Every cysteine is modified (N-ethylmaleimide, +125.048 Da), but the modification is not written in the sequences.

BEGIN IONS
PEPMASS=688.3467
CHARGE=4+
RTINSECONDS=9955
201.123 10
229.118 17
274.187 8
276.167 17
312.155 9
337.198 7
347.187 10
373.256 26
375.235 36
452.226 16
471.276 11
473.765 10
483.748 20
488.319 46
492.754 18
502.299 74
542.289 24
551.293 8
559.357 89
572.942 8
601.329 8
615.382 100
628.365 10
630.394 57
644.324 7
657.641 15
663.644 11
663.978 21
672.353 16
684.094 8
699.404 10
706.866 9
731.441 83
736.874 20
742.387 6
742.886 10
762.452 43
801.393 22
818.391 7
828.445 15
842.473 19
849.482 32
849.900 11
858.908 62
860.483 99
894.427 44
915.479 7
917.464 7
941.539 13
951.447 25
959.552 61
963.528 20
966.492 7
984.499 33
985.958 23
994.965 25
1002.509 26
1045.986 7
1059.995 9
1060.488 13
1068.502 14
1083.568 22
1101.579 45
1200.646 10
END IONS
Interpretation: KAHN[Deamidated]GALPRPWNEEDANSFLEVVR - highly likely, 95%
PTMs: deamidation on N4
Elemental formula: C121H184N36O38
Calculated monoisotopic mass: 2749.3572 Da
Mass error: +0.2 ppm
Share of listed intensity explained: 45%
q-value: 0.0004
Measured neutral mass: 2749.358 Da
Order not fixed by the main ion series: K1-H3, G5-L7, P8-R9, P10-N12, V23-R24
Fragment annotation: internal-EV-CO 201.12, internal-EV 229.12, y(2) 274.19, b(3) 337.20, b(7)^2 347.19, y(3) 373.26, b(4) 452.23, b(9)^2 473.77, y(4) 502.30, b(15)^3 572.94, y(5) 615.38, b(18)^3 663.64, b(18)^3 13C 663.98, b(12)^2 672.35, precursor-NH3^4 684.09, b(13)^2 736.87, y(6) 762.45, b(14)^2 801.39, y(7) 849.48, b(15)-H2O^2 849.90, b(15)^2 858.91, b(16)^2 894.43, precursor^3 917.46, b(17)^2 951.45, y(8) 963.53, b(18)-H2O^2 985.96, b(18)^2 994.97, b(19)-NH3^2 1060.00, b(19)-NH3^2 13C 1060.49, b(19)^2 1068.50

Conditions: Organism of origin: Drosophila melanogaster. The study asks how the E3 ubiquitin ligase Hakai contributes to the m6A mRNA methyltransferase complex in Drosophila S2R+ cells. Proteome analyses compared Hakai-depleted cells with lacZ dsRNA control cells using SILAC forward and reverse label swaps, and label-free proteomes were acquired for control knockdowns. The sample: strain: S2R+; material: cells; genotype: control knockdown (lacZ dsRNA). The digestion used trypsin. Run on Q Exactive Plus, fragmented with HCD.